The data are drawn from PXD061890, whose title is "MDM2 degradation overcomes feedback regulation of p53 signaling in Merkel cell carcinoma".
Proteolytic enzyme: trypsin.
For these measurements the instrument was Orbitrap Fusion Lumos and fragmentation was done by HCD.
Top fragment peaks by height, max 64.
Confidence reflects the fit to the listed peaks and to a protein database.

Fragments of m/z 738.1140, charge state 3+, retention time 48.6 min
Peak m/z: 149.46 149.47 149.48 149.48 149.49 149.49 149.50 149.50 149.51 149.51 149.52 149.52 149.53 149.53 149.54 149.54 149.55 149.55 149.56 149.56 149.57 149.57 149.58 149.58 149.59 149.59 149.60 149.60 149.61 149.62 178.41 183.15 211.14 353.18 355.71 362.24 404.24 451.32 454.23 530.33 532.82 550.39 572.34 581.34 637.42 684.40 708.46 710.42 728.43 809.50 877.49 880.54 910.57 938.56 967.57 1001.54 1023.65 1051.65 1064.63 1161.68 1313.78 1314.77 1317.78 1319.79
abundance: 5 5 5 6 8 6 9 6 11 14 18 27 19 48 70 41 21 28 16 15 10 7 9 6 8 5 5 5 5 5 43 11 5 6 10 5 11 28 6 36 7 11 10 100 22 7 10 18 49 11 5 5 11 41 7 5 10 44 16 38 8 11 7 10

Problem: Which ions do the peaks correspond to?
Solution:
581.34  y9^2+
728.43  b5
1051.65  b8
938.56  b7
1161.68  y9
530.33  b3
451.32  y1
637.42  y3
710.42  b5-H2O
1064.63  y8
1314.77  b11-H2O
550.39  y2
809.50  y5
910.57  a7
183.15  int(PL-CO)
1023.65  a8
708.46  y4
572.34  y9-H2O^2+
967.57  y7
532.82  y8^2+
353.18  int(PPSA)
454.23  int(PPSAT)
362.24  b1
211.14  int(PL)
880.54  y6

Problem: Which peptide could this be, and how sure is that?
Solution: [TMTpro]-GPAPTPLLPPSATASVK[TMTpro]
Estimated probability: 0.99
Alternatives: none in contention